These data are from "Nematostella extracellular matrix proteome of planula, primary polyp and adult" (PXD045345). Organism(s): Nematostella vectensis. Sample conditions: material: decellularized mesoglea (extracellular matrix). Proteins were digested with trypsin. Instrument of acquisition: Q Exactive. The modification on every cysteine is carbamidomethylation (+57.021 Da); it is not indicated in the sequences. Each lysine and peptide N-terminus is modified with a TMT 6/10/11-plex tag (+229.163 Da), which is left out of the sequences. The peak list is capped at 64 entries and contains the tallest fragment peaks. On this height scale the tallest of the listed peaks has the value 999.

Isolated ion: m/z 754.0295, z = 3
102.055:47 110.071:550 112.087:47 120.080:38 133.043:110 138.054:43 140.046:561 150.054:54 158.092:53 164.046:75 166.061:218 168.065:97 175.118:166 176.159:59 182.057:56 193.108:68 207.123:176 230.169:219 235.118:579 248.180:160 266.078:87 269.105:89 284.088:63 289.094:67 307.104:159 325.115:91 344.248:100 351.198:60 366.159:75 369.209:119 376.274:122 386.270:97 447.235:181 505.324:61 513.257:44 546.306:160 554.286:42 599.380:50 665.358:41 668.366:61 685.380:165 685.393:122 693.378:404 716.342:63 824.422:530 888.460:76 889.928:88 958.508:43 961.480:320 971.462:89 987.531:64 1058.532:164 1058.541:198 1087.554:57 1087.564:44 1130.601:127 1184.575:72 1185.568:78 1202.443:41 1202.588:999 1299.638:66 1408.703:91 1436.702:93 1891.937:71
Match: RPSDICEDPHMFVGGASR
ID confidence: firm
Mods: only the fixed ones
Precursor mass error: -2.7 ppm
Intensity explained: 48%
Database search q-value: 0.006
Protein match: Uncharacterized protein (NEMVEDRAFT_v1g243450, A7S7W7)
Species: Nematostella vectensis
Observed mass: 2259.067 Da
Order not fixed by the main ion series: P2-D4, I5-C6, G14-S17
Ions assigned:
imm(E)	102.055
imm(H)	110.071
imm(R-NH3)	112.087
imm(F)	120.080
y1-NH3	158.092
y1	175.118
b1	386.270
y5	447.235
y6	546.306
b4-NH3	668.366
b4	685.393
y7	693.378
y8	824.422
b6	958.508
y9	961.480
y10	1058.532
b7	1087.554
b8-H2O	1184.575
b8-NH3	1185.568
b8	1202.588
b9	1299.638
a10	1408.703
b10	1436.702